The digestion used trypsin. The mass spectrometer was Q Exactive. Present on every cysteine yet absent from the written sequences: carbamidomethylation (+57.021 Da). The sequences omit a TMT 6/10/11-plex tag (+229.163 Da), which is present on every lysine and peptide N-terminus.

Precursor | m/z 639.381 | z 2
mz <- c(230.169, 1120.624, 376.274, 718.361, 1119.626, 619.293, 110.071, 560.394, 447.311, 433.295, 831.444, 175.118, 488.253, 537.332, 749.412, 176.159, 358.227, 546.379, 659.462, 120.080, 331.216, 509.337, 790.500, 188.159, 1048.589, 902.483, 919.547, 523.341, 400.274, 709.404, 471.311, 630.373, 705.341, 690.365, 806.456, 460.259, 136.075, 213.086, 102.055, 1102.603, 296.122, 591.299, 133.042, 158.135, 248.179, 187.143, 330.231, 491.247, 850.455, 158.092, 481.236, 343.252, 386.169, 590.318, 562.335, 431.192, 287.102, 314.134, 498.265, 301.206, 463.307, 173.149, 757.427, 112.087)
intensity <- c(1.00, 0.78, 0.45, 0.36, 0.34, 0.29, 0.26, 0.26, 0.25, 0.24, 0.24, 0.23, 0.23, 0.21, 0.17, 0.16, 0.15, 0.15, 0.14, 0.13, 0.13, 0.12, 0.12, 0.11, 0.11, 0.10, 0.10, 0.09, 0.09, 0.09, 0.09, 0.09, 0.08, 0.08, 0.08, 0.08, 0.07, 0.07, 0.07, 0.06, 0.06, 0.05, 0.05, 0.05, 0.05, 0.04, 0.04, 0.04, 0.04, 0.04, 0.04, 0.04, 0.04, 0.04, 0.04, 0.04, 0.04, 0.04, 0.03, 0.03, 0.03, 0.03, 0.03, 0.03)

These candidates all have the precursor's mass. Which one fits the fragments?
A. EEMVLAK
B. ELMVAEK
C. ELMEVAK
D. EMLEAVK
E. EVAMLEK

Option: A; peptide: EEMVLAK.

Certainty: 99%
Annotated peaks: 376.27 [y1], 447.31 [y2], 560.39 [y3], 659.46 [y4], 330.23 [y4^2], 790.50 [y5], 919.55 [y6], 488.25 [b2], 619.29 [b3], 718.36 [b4], 831.44 [b5], 902.48 [b6], 331.22 [a1], 460.26 [a2], 591.30 [a3], 690.37 [a4], 630.37 [p-H2O^2], 102.06 [imm(E)], 230.17 [intact tag]